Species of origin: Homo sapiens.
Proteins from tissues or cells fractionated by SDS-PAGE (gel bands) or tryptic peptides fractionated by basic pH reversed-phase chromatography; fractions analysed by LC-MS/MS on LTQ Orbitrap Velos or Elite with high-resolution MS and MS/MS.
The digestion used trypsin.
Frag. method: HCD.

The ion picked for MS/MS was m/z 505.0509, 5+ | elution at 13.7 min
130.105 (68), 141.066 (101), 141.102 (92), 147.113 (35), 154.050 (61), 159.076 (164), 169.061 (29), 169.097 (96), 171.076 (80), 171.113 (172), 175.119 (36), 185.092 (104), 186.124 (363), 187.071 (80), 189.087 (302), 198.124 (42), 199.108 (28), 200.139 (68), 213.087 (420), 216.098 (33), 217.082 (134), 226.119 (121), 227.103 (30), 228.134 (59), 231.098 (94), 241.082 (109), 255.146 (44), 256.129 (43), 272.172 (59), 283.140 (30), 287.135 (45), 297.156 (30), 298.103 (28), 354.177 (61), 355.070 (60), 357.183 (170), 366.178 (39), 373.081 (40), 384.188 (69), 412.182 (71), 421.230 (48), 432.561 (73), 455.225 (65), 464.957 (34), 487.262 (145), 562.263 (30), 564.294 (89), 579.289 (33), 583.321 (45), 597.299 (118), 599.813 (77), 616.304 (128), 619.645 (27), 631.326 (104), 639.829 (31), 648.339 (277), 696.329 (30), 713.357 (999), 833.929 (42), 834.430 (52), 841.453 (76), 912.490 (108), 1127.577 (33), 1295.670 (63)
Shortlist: {"(ac)-SEGEGKPQGEGKPASQAKPESQPR": "99%"}
Formula: C104H169N33O40 | Monoisotopic mass: 2520.2205 Da | Intensity explained: 79% | Backbone bonds with an ion: 12 of 23 | Protein's organism: Homo sapiens | Order not shown by the fragments: S1-K6, P7-Q8, G9-K12, S15-Q16, S21-Q22
Peaks accounted for:
130.105 68 ?
141.066 101 int(AS-H2O)
141.102 92 int(PA-CO)
147.113 35 ?
154.050 61 ?
159.076 164 int(AS)
169.061 29 int(EG-H2O)
169.097 96 int(PA)
171.076 80 ?
171.113 172 ?
175.119 36 y_1
185.092 104 ?
186.124 363 int(GK)
187.071 80 int(EG)
189.087 302 int(ES-CO)
198.124 42 int(PQ-CO)
199.108 28 int(PE-CO)
200.139 68 int(AK)
213.087 420 ?
216.098 33 int(SQ)
217.082 134 int(ES)
226.119 121 int(PQ)
227.103 30 int(PE)
228.134 59 ?
231.098 94 a_2
241.082 109 b_2-H2O
255.146 44 y_2-NH3
256.129 43 int(PAS)
272.172 59 y_2
283.140 30 int(PQG)
287.135 45 int(ASQ)
297.156 30 ?
298.103 28 b_3-H2O
354.177 61 ?
355.070 60 ?
357.183 170 y_6^2
366.178 39 ?
373.081 40 ?
384.188 69 int(PASQ)
412.182 71 int(PQGE)
421.230 48 y_7^2
432.561 73 y_12^3
455.225 65 int(PASQA)
464.957 34 ?
487.262 145 y_4
562.263 30 ?
564.294 89 y_10^2
579.289 33 ?
583.321 45 int(PASQAK)
597.299 118 int(PQGEGK)
599.813 77 y_11^2
616.304 128 y_5
619.645 27 ?
631.326 104 y_18^3
639.829 31 y_12-NH3^2
648.339 277 y_12^2
696.329 30 y_6-NH3
713.357 999 y_6
833.929 42 y_16^2
834.430 52 y_16^2+i
841.453 76 y_7
912.490 108 y_8
1127.577 33 y_10
1295.670 63 y_12